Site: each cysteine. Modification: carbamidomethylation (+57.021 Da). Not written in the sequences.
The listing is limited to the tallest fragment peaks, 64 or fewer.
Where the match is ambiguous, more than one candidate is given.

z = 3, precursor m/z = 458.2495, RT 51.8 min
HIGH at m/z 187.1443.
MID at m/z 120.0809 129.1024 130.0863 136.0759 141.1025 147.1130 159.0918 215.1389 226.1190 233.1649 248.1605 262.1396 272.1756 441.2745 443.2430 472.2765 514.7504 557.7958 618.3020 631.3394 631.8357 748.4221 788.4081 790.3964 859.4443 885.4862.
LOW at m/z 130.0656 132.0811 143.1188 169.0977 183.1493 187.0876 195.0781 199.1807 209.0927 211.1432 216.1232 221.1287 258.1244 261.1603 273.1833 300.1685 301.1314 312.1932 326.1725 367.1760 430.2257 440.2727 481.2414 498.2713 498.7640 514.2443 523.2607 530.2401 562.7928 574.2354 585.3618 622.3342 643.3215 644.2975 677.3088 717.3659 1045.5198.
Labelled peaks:
147.1130 → y1+
481.2414 → y4+
618.3020 → y5+
717.3659 → y6+
788.4081 → y7+
859.4443 → y8+
430.2257 → y8++
1045.5198 → y9+
523.2607 → y9++
215.1389 → b2+
129.1024 → y1-H2O+
130.0863 → y1-NH3+
514.7504 → y9-NH3++
187.1443 → a2+
136.0759 → Imm-Y
159.0918 → Imm-W
ID: TLIWAAVHNGYK - 99%
Precursor mass error: -2.4 ppm; Share of listed intensity explained: 41%; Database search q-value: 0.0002; From protein: Probable exo-1,4-beta-xylosidase bxlB (bxlB, Q2TYT2); Protein's organism: Aspergillus oryzae; Stretches of unproven order: T1-L2, N9-Y11

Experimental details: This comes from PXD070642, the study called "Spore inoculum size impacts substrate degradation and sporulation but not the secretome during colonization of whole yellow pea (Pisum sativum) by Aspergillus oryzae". The study covers Lathyrus oleraceus and Aspergillus oryzae RIB40. The sample: material: aqueous extract of colonized pea; time: 7 days; medium: whole yellow pea (solid-state fermentation). Digestion enzyme: trypsin. The measurements were made on Orbitrap Exploris 480.